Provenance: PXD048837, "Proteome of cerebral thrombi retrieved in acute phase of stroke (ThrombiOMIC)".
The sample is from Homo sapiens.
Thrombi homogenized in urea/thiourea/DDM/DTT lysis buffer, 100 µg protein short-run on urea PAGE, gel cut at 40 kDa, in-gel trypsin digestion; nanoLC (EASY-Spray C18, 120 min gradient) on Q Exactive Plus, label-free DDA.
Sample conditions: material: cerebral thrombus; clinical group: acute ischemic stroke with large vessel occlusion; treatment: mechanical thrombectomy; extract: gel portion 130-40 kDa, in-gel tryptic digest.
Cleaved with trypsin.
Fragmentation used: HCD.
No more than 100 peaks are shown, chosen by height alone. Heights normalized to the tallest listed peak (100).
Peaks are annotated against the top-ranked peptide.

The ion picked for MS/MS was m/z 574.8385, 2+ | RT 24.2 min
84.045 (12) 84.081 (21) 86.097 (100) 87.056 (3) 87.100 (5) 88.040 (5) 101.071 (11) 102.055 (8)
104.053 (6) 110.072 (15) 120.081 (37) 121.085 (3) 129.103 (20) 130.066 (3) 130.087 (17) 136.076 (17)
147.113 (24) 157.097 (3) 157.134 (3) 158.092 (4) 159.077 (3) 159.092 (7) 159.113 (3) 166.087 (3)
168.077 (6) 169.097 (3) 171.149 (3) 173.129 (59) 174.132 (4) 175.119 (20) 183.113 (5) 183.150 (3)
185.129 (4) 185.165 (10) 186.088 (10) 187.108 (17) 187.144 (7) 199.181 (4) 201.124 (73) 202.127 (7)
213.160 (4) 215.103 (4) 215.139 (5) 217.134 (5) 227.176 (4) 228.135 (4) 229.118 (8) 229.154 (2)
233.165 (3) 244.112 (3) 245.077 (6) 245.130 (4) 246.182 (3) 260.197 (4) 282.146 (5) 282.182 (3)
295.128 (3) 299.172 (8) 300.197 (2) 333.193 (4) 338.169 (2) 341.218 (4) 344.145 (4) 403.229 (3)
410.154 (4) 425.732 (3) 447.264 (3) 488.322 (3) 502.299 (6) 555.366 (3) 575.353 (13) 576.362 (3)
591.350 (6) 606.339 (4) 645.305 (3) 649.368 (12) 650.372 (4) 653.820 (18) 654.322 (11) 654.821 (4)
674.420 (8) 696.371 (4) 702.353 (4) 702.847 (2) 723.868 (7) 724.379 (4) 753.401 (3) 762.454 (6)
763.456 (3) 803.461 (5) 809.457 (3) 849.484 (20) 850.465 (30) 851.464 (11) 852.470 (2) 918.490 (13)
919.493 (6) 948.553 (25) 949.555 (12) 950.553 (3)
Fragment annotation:
| m/z | ion |
|---|---|
| 86.10 | immonium L/I |
| 201.12 | b2 |
| 173.13 | a2 |
| 120.08 | immonium F |
| 948.55 | y8 |
| 849.48 | y7 |
| 175.12 | y1 |
| 187.11 | internal-VS |
| 649.37 | y5 |
| 949.56 | y8 isotope |
| 84.05 | immonium E-H2O |
| 229.12 | internal-VE |
| 102.06 | immonium E |
| 202.13 | b2 isotope |
| 762.45 | y6 |
| 502.30 | y4 |
| 87.10 | immonium L/I isotope |
| 183.11 | b2-H2O |
| 174.13 | a2 isotope |
| 650.37 | y5 isotope |
| 158.09 | y1-NH3 |
| 121.09 | immonium F isotope |
| 950.55 | y8 2nd isotope |
| 159.11 | internal-VS-CO |
| 169.10 | internal-VS-H2O |
| 403.23 | y3 |
| 447.26 | internal-VSLF |
| 763.46 | y6 isotope |
| 282.18 | b3-H2O |
Likeliest peptide: TVVSLFVVER, very high, 99%
Theoretical neutral mass: 1147.6601 Da
Error: +2.0 ppm
Intensity explained: 50%
Bond coverage: 7 of 9
From protein: Solute carrier family 2, facilitated glucose transporter member 1 (SLC2A1, P11166)
Residues: 321-330
Protein's organism: Homo sapiens